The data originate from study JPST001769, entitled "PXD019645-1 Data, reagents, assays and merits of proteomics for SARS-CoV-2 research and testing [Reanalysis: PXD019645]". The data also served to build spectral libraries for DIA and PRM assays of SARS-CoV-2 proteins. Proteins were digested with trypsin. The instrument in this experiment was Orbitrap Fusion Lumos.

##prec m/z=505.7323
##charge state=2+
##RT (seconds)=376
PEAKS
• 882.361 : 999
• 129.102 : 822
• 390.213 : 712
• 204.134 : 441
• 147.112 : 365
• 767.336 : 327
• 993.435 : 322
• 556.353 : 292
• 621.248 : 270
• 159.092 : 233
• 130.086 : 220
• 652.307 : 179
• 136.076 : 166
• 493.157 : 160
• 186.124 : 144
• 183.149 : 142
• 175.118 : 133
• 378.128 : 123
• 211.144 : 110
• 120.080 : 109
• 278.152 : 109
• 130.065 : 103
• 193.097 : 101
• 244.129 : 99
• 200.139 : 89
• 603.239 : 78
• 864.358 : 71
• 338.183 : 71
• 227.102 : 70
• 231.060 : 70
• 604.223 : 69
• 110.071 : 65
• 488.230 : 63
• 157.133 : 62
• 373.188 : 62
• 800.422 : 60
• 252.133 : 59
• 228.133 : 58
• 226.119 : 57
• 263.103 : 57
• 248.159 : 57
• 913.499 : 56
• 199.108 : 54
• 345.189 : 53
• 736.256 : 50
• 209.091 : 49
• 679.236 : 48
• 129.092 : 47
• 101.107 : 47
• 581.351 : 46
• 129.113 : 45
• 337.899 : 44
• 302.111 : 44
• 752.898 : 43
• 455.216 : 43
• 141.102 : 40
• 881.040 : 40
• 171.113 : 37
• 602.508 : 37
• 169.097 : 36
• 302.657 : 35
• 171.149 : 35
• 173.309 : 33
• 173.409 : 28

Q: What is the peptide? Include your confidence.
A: KDDFDWGK
Estimated probability: 99%

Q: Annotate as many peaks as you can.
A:
101.107  a1
120.080  Imm-F
129.102  y1-H2O
130.086  y1-NH3
147.112  y1
159.092  Imm-W
186.124  y2-H2O
204.134  y2
226.119  b2-H2O
227.102  b2-NH3
231.060  DD internal
244.129  b2
263.103  DF internal
302.111  DW internal
373.188  y3-NH3
378.128  DDF internal
390.213  y3
493.157  DDFD internal
603.239  b5-H2O
604.223  b5-NH3
621.248  b5
652.307  y5
767.336  y6
864.358  b7
882.361  y7

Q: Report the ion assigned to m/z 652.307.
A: At m/z 652.307 the ion is y5, which denotes the last 5 residues (FDWGK), charge 1+.